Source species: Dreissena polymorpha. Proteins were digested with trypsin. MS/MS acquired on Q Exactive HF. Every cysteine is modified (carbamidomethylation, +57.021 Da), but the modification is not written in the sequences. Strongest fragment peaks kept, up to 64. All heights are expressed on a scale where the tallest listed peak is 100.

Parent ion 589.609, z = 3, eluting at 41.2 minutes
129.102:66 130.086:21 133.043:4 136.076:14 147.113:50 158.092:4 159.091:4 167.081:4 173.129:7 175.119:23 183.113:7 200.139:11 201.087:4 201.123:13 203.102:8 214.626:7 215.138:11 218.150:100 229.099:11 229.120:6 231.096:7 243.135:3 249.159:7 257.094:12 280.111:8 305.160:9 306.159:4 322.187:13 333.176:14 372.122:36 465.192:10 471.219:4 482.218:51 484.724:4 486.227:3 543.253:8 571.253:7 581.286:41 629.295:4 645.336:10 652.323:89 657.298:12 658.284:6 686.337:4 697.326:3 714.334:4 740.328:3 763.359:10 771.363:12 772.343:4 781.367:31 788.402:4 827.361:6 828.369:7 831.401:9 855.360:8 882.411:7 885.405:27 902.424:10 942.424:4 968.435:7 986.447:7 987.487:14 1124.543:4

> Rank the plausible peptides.
#1 LDEREAGNTEAVCFR, probability 99%

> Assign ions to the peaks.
[(133.043, "imm C(cam)"), (158.092, "y1-17"), (175.119, "y1"), (201.087, "internal-EA"), (201.123, "a2"), (203.102, "internal-TE-28"), (229.120, "b2"), (231.096, "internal-TE"), (305.160, "y2-17"), (322.187, "y2"), (465.192, "y3-17"), (482.218, "y3"), (484.724, "b9-18(2+)"), (486.227, "internal-EREA"), (581.286, "y4"), (652.323, "y5"), (714.334, "b6"), (763.359, "y6-18"), (771.363, "b7"), (781.367, "y6"), (827.361, "y14(2+)"), (882.411, "y7"), (885.405, "b8"), (968.435, "b9-18"), (986.447, "b9")]

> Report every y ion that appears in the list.
y1, y2, y3, y4, y5, y6, y7 and y14.